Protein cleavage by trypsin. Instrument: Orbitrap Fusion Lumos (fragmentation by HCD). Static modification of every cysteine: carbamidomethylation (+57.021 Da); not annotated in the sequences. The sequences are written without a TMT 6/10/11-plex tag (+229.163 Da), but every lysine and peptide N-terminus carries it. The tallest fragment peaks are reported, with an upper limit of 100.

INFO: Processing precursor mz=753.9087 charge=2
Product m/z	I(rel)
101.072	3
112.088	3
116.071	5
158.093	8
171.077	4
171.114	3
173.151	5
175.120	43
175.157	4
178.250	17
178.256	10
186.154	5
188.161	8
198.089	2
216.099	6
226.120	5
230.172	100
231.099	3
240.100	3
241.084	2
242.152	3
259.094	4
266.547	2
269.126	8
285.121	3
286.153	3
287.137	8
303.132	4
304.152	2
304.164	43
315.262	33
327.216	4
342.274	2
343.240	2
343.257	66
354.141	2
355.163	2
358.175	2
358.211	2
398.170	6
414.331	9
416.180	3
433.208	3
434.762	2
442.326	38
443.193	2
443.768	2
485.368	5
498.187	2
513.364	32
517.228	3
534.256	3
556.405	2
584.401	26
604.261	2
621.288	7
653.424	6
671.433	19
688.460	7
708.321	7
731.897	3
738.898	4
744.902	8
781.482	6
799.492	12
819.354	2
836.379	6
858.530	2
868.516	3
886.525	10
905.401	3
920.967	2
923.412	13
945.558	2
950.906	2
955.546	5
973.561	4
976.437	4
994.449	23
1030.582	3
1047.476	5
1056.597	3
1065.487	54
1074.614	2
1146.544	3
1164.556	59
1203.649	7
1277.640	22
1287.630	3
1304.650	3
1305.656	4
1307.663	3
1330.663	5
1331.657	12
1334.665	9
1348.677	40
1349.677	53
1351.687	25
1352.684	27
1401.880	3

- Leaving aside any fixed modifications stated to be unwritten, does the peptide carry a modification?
  None.

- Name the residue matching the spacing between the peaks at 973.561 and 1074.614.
  A gap of 101.053 fits threonine (T), residue mass 101.048.

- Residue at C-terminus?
  Arginine, written R.

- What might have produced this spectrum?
  LVAASQSSTEER [secure]

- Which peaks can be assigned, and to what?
  101.07  immonium Q
112.09  immonium R-NH3
158.09  y1-NH3
171.11  VA internal
175.12  y1
198.09  SQ-H2O internal
216.10  SQ internal
230.17  intact tag
231.10  TE internal
241.08  EE-H2O internal
242.15  VAA internal
259.09  EE internal
285.12  SQS-H2O internal
286.15  y2-H2O
287.14  y2-NH3
303.13  SQS internal
304.16  y2
315.26  a1
343.26  b1
358.18  AASQ internal
414.33  a2
416.18  y3-NH3
433.21  y3
442.33  b2
485.37  a3
513.36  b3
517.23  y4-NH3
534.26  y4
556.41  a4
584.40  b4
604.26  y5-NH3
621.29  y5
653.42  b5-H2O
671.43  b5
708.32  y6
744.90  precursor-H2O++
781.48  b6-H2O
799.49  b6
819.35  y7-NH3
836.38  y7
858.53  a7
868.52  b7-H2O
886.53  b7
905.40  y8-H2O
923.41  y8
945.56  a8
955.55  b8-H2O
973.56  b8
976.44  y9-H2O
994.45  y9
1047.48  y10-H2O
1056.60  b9-H2O
1065.49  y10
1074.61  b9
1146.54  y11-H2O
1164.56  y11
1203.65  b10

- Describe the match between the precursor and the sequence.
  Taking 753.9017 as the calculated m/z, the error equals +9.3 ppm.

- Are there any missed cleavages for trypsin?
  It has none.

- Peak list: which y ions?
  y1, y2, y3, y4, y5, y6, y7, y8, y9, y10 and y11.

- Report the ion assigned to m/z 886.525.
  The signal at m/z 886.525 is annotated b7: the first 7 residues (LVAASQS), charge 1+.